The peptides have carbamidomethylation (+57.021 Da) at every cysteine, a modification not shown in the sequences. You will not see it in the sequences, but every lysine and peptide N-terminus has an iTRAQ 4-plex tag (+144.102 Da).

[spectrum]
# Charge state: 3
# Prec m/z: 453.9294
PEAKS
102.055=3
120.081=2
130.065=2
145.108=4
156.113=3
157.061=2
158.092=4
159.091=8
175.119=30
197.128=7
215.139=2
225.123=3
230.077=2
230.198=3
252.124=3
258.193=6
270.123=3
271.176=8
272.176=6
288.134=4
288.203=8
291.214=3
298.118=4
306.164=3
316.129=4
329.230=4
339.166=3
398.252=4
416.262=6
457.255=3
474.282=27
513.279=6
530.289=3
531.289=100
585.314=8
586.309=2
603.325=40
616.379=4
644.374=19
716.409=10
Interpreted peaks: 175.119 y1 +R; 288.203 y2 +I; 474.282 y3 +W; 603.325 y4 +E; 716.409 y5 +L; 258.193 b1 +L; 329.230 b2 +A; 416.262 b3 +S; 531.289 b4 +D; 644.374 b5 +L; 158.092 y1-NH3; 271.176 y2-NH3; 457.255 y3-NH3; 585.314 y4-H2O; 398.252 b3-H2O; 513.279 b4-H2O; 230.198 a1; 616.379 a5; 288.134 internal EW-CO; 298.118 internal EW-H2O; 316.129 internal EW; 102.055 immonium E; 159.091 immonium W; 145.108 cleaved tag
Match: LASDLLEWIR, 99%
Modified residues: only the fixed ones; Elemental formula: C60[13C]3H102N15[15N]O17; Share of listed intensity explained: 87%; Bonds covered: 9 of 9; Measured neutral mass: 1358.766 Da; Order not fixed by the main ion series: none

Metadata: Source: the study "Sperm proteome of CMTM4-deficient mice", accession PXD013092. This sample is of Mus musculus origin. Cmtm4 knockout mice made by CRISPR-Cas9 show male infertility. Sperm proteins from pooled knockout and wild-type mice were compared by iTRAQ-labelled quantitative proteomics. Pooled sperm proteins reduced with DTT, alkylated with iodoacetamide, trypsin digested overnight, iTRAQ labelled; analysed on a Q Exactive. Experimental condition: material: sperm; itraq mix: Cmtm4 knockout and wild type. The peptides result from digestion with trypsin. Analysis was carried out on Q Exactive.